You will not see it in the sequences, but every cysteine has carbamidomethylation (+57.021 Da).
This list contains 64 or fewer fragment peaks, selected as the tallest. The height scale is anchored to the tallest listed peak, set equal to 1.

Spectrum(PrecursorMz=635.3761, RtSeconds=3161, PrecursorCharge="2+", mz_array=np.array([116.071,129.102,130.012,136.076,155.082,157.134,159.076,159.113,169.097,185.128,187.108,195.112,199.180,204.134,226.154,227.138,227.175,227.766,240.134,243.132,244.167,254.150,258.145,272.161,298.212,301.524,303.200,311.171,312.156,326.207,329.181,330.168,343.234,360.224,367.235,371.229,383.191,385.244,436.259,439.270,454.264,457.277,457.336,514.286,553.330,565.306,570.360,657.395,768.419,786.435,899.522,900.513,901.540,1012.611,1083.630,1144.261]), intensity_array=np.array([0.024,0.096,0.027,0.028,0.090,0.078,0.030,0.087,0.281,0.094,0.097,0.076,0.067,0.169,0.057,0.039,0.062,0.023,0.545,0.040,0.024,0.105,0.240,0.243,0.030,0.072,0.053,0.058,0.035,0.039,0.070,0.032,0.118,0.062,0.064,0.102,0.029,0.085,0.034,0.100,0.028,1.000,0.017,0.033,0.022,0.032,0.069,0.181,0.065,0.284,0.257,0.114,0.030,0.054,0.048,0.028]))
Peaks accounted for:
mz,ion
204.134,y2
303.200,y3
360.224,y4
457.277,y5
570.360,y6
657.395,y7
786.435,y8
899.522,y9
1012.611,y10
187.108,b2
258.145,b3
371.229,b4
129.102,y1-H2O
553.330,y6-NH3
768.419,y8-H2O
169.097,b2-H2O
240.134,b3-H2O
159.113,a2
343.234,a4
155.082,int PG
157.134,int AL-CO
159.076,int SA
185.128,int AL
199.180,int LL-CO
227.175,int LL
243.132,int LE
254.150,int PGV
272.161,int SAL
298.212,int ALL
311.171,int PGVG
312.156,int LES-H2O
330.168,int LES
367.235,int LPGV
385.244,int SALL
Peptide: VSALLESLPGVGK (99%)
Modifications: none | Formula: C57H100N14O18 | Share of listed intensity explained: 83% | Taxon: Streptomyces peucetius | Neutral mass: 1268.738 Da | Order not shown by the fragments: V1-S2, G12-K13

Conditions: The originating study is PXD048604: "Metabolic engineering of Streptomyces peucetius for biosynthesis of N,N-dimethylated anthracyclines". The sample was obtained from Streptomyces peucetius subsp. caesius. Proteolytic enzyme: trypsin. The measurements used Q Exactive HF as the mass spectrometer and HCD for fragmentation.